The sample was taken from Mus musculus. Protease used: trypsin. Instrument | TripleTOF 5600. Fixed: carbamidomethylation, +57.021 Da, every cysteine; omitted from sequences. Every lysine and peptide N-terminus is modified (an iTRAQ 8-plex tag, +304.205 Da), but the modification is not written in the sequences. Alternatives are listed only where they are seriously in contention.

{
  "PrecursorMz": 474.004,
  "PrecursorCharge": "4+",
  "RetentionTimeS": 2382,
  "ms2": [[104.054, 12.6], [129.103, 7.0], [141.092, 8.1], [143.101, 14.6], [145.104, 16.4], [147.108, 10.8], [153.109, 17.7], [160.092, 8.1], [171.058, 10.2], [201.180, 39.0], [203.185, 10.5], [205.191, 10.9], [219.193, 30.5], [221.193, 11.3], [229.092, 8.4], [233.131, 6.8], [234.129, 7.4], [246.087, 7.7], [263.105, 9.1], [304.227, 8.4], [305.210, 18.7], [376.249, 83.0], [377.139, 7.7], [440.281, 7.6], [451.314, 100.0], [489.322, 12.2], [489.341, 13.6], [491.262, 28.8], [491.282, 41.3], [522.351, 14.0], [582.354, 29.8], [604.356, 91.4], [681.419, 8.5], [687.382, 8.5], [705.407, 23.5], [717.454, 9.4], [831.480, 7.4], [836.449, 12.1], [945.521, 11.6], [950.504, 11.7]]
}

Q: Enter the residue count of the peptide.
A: It has 11 residues.

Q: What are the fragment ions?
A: [(451.314, "y1"), (582.354, "y2"), (681.419, "y3"), (376.249, "b1"), (489.341, "b2"), (604.356, "b3"), (705.407, "b4"), (836.449, "b5"), (950.504, "b6"), (104.054, "immonium M"), (305.210, "cleaved tag")]

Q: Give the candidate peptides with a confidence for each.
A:
* ALDTMNFDVMK, 99%

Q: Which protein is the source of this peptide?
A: Polyadenylate-binding protein (Pabpc4, Q6PHQ9), residues 68 to 78.

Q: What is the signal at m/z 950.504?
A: The peak at m/z 950.504 comes from b6, that is, the first 6 residues (ALDTMN), charge 1+.